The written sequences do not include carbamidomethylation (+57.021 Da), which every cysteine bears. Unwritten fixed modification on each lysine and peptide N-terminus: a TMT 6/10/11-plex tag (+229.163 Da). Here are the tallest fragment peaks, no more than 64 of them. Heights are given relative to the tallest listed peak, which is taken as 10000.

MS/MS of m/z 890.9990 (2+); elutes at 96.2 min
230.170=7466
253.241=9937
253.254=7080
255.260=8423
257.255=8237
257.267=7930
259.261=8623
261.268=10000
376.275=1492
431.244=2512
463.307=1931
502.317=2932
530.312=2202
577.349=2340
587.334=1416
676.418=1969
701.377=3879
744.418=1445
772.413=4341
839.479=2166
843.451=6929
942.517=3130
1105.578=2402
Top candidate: GSGVGNAAVYVNSK (confident)
Calculated mass: 1779.9885 Da
Mass error: -2.8 ppm
Matched intensity: 45%
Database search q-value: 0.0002
Measured neutral mass: 1779.983 Da
Order not fixed by the main ion series: G1-G3
Peaks accounted for:
230.170=7466 [intact tag]
253.241=9937 [?]
253.254=7080 [?]
255.260=8423 [?]
257.255=8237 [?]
257.267=7930 [?]
259.261=8623 [?]
261.268=10000 [?]
376.275=1492 [y1+]
431.244=2512 [b3+]
463.307=1931 [y2+]
502.317=2932 [a4+]
530.312=2202 [b4+]
577.349=2340 [y3+]
587.334=1416 [b5+]
676.418=1969 [y4+]
701.377=3879 [b6+]
744.418=1445 [a7+]
772.413=4341 [b7+]
839.479=2166 [y5+]
843.451=6929 [b8+]
942.517=3130 [b9+]
1105.578=2402 [b10+]

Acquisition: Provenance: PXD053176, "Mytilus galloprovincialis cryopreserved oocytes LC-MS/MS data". Organism of origin: Mytilus galloprovincialis. The sample: material: oocytes; multiplexed conditions: seawater control, DMSO 1.5 M, ethylene glycol 1.5 M, each cryoprotectant with flash freezing or monitored slow freezing; fraction: 5. Digestion of the proteins employed trypsin. Instrument used: LTQ Orbitrap Elite.